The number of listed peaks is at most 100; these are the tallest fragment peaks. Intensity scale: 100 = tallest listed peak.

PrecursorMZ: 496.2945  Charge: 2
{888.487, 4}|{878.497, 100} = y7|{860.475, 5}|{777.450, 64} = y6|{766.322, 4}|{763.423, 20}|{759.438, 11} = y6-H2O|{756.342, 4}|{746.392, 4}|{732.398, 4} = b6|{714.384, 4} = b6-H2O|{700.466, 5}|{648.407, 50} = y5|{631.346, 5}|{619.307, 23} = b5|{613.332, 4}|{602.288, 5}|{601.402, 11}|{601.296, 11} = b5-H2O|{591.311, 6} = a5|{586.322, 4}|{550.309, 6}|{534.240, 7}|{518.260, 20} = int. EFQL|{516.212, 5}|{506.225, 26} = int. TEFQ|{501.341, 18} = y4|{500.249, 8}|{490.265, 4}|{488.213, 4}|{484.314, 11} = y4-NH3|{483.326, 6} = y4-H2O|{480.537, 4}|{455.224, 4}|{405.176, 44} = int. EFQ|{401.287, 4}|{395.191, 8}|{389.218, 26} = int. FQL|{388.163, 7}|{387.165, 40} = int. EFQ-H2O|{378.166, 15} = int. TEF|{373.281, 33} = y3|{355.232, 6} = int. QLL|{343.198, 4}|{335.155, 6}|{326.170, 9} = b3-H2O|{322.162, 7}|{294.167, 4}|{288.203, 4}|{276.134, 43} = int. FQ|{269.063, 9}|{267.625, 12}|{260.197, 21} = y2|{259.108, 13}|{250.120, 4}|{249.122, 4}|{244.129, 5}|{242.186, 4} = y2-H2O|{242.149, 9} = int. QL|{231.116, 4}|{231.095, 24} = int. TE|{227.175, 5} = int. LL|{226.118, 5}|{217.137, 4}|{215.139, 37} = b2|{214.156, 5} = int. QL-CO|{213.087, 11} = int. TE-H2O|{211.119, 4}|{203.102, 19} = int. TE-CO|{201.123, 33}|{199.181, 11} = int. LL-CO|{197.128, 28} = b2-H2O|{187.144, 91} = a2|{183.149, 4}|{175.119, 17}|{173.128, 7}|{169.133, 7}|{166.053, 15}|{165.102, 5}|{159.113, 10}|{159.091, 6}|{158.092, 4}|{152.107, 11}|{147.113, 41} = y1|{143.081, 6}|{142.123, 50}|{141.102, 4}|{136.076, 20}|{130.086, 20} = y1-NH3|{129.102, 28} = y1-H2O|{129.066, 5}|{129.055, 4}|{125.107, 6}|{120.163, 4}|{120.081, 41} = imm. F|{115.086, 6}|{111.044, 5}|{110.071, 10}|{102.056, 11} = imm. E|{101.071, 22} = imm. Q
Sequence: ITEFQLLK
Reliability: 99%
PTMs: none | Calculated monoisotopic mass: 990.5750 Da | Precursor mass error: -0.5 ppm | Intensity explained: 69% | Protein match: Probable RNA-binding protein 18 (Dmel\CG14414, Q9VY29) | Precursor neutral mass: 990.574 Da | Order taken from the database: none

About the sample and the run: The sample was obtained from Drosophila melanogaster. Digest: trypsin. Which instrument and fragmentation? Q Exactive and HCD.